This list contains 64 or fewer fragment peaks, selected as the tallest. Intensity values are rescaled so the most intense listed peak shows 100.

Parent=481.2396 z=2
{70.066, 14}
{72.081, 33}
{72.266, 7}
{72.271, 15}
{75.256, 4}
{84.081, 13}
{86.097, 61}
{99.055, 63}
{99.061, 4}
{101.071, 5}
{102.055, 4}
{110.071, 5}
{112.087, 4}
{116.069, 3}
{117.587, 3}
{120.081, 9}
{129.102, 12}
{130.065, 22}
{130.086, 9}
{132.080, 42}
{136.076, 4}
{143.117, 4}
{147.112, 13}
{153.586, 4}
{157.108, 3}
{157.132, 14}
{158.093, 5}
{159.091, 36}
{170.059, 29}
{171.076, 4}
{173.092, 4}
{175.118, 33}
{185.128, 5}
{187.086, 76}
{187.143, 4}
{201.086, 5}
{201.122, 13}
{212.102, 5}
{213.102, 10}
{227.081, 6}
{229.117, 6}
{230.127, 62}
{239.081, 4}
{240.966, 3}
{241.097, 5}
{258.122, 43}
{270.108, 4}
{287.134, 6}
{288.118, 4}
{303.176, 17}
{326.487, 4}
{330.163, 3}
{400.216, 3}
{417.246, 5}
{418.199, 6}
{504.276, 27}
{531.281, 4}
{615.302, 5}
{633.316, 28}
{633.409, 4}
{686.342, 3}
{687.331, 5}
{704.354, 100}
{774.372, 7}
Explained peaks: y1 = 175.118; y3 = 417.246; y4 = 504.276; y5 = 633.316; y6 = 704.354; b2 = 258.122; y1-H2O = 157.108; y1-NH3 = 158.093; y2-NH3 = 287.134; y3-NH3 = 400.216; y5-H2O = 615.302; y6-H2O = 686.342; y6-NH3 = 687.331; a2 = 230.127; int. AE-CO = 173.092; int. AE = 201.086; int. SL = 201.122; int. AES-H2O = 270.108; int. AES = 288.118; int. ESL = 330.163; Imm-L/I = 86.097; Imm-E = 102.055; Imm-R-NH3 = 112.087; Imm-W = 159.091
Sequence: AWAESLER (very strong, 99%)
PTMs: none
Elemental formula: C42H64N12O14
Calculated mass: 960.4665 Da
Mass error: -1.9 ppm
Intensity explained: 48%
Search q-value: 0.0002
Source protein: Acetylglutamate kinase (argB, A0A0K2G6U8)
Protein's organism: Nitrospira moscoviensis
Order taken from the database: A1-W2, L6-E7

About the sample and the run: Taxonomy: Nitrospira moscoviensis. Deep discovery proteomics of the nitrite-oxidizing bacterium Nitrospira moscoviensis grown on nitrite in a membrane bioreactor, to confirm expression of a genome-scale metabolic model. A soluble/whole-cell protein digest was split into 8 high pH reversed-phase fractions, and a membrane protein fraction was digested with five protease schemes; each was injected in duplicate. Sample details: run type: fraction series; strain: M-1; genome: NZ_CP011801.1; material: cells; medium: NOB mineral salts medium with nitrite; setting: membrane bioreactor, steady state; extract: soluble protein fraction, high pH reversed-phase fractionated; fraction: high pH fraction 2. The proteins had been digested by trypsin. Spectrometer: Q Exactive.